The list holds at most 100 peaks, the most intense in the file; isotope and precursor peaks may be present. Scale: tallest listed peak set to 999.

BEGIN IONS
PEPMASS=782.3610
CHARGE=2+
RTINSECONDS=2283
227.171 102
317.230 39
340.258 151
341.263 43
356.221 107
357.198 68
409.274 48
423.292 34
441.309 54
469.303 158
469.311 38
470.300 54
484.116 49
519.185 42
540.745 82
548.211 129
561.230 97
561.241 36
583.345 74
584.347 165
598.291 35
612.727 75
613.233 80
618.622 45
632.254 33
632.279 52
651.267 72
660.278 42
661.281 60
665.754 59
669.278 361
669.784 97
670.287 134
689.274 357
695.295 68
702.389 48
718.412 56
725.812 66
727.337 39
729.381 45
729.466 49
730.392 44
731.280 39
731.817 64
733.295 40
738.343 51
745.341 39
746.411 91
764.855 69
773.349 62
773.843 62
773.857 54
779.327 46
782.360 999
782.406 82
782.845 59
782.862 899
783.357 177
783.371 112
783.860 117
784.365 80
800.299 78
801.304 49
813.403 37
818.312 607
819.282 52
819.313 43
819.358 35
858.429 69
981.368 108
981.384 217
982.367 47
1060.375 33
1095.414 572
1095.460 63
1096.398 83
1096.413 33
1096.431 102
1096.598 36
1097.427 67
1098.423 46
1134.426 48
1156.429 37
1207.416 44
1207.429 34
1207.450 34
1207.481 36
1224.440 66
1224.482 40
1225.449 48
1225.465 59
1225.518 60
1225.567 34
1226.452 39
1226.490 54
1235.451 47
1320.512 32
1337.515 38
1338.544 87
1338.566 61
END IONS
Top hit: LLLENYEEY(ph)AAR
Reliability: near certain
Lower-ranked matches: none in contention
PTMs: phosphorylation on Y9; Mass error: +3.6 ppm; Explained intensity: 63%; Backbone bonds with an ion: 7 of 11; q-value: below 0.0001; Observed mass: 1562.707 Da
Fragment assignments:
782.360  prec++
782.862  prec++ iso1
818.312  y6
1095.414  y8
669.278  y10++
689.274  y5
783.357  prec++ iso2
469.303  b4
340.258  b3
670.287  y10++ iso2
548.211  y8++
783.860  prec++ iso3
981.368  y7
227.171  b2
669.784  y10++ iso1
746.411  b6
613.233  y9++ iso1
800.299  y6-H2O
612.727  y9++
583.345  b5
858.429  b7-NH3
1224.440  y9
725.812  y11++
773.349  prec-H2O++
718.412  a6
441.309  a4
773.857  prec-H2O++ iso1
801.304  y6-H2O iso1
1225.449  y9 iso1
982.367  y7 iso1
729.381  b6-NH3
341.263  b3 iso1
819.313  y6 iso1
660.278  y10-H2O++
1337.515  y10
1207.429  y9-NH3
1096.413  y8 iso1
1320.512  y10-NH3

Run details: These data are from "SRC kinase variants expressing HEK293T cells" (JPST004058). Species: Homo sapiens. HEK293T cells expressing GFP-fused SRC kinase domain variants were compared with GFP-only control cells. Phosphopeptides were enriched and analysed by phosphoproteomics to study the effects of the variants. Sample details: strain: HEK293T; material: cell lysate; extract: TiO2 phosphopeptide enrichment. Proteolysis: trypsin.